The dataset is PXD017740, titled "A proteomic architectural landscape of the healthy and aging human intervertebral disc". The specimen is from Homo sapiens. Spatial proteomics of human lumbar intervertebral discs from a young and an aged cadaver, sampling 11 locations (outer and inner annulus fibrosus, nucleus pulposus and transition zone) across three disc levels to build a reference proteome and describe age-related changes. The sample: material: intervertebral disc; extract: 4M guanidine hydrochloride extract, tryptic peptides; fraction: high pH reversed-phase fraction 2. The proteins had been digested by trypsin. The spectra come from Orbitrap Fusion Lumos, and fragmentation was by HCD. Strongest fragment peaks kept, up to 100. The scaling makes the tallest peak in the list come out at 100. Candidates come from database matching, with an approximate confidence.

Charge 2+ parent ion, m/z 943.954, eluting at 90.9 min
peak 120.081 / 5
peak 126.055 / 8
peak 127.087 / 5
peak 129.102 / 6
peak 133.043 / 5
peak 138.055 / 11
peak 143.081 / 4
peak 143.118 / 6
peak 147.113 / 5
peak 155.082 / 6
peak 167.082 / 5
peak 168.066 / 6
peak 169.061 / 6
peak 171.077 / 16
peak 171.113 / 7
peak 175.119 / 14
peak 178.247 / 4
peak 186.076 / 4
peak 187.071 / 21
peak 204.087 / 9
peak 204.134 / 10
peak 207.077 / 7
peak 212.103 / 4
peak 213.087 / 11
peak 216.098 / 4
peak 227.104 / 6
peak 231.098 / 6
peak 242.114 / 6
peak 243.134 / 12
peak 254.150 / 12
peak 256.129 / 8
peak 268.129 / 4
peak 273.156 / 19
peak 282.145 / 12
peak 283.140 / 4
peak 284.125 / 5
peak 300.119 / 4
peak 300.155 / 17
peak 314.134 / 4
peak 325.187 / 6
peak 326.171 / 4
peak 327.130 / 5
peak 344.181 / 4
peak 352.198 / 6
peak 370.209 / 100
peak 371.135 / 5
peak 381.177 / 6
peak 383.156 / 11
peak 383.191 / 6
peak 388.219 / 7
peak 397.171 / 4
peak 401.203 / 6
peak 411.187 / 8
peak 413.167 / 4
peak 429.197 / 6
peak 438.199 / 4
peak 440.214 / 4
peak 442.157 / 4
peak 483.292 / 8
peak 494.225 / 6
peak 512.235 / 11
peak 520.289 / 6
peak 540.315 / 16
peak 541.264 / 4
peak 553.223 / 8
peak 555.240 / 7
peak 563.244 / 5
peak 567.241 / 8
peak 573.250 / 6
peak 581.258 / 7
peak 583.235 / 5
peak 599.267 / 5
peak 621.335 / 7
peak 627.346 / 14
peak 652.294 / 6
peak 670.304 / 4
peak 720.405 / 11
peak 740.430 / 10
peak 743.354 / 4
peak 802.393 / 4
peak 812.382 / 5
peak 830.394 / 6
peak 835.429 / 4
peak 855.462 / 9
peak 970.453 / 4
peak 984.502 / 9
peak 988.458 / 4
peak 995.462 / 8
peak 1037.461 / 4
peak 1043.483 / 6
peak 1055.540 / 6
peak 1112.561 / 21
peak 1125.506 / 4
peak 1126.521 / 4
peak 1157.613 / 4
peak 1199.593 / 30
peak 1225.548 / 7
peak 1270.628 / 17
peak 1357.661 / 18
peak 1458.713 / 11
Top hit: EGLETSASGAEDLSGLPS[Dehydrated]GK - 90%
PTMs: dehydration on S18; Matched intensity: 57%; Bonds covered: 18 of 19; Organism: Homo sapiens; Measured neutral mass: 1885.893 Da
Marked peaks: [(147.113, "y1"), (204.134, "y2"), (273.156, "y3"), (370.209, "y4"), (483.292, "y5"), (540.315, "y6"), (627.346, "y7"), (740.430, "y8"), (855.462, "y9"), (984.502, "y10"), (1055.540, "y11"), (1112.561, "y12"), (1199.593, "y13"), (1270.628, "y14"), (1357.661, "y15"), (1458.713, "y16"), (187.071, "b2"), (300.155, "b3"), (429.197, "b4"), (129.102, "y1-H2O"), (256.129, "y3-NH3"), (352.198, "y4-H2O"), (169.061, "b2-H2O"), (282.145, "b3-H2O"), (411.187, "b4-H2O"), (512.235, "b5-H2O"), (599.267, "b6-H2O"), (670.304, "b7-H2O"), (401.203, "a4"), (143.118, "internal GL-CO"), (167.082, "internal PS[Dehydrated]"), (171.113, "internal GL"), (213.087, "internal ET-H2O"), (216.098, "internal ASG"), (231.098, "internal ET"), (243.134, "internal LE"), (326.171, "internal LET-H2O"), (344.181, "internal LET")]